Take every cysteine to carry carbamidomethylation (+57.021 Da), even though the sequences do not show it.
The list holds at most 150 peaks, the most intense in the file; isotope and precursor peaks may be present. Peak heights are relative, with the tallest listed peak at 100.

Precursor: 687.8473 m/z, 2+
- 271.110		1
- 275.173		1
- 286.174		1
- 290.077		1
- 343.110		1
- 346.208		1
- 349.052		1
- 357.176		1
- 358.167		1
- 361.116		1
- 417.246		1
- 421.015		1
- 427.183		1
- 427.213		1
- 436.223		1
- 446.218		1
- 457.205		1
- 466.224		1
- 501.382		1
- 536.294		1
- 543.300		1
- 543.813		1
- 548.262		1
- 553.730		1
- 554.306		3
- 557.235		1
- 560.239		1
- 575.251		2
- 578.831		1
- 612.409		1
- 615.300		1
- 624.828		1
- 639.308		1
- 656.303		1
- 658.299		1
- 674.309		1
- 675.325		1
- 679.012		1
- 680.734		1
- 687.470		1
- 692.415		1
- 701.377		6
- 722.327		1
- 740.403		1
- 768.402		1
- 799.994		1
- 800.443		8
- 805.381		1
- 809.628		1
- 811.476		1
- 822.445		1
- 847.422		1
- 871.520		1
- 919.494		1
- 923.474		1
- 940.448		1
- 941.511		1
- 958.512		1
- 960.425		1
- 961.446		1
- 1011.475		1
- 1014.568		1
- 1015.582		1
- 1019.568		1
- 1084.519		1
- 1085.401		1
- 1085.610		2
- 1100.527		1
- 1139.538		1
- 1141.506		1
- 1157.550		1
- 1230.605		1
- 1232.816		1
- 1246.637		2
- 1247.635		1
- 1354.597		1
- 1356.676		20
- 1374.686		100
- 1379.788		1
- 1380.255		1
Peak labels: y3 (275.173), y4 (346.208), y5 (417.246), y6 (554.306), y7 (701.377), y8 (800.443), y9 (1014.568), y10 (1085.610), b3 (361.116), b4 (575.251), b9 (1100.527), b10 (1157.550), b3-H2O (343.110), b4-H2O (557.235), b5-H2O (656.303), b8-H2O (1011.475), b10-H2O (1139.538), precursor (1374.686)
Candidates, best first:
* ECAK(hib)VFHAAGAK, 0.40
* other, 0.60

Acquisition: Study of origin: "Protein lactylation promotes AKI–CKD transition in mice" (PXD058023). The sample is from Mus musculus. Sample details: material: kidney. Proteins were proteolysed with trypsin. The spectra were recorded on timsTOF Pro. Where isotope peaks gave a fragment's charge, it was converted to its singly charged m/z.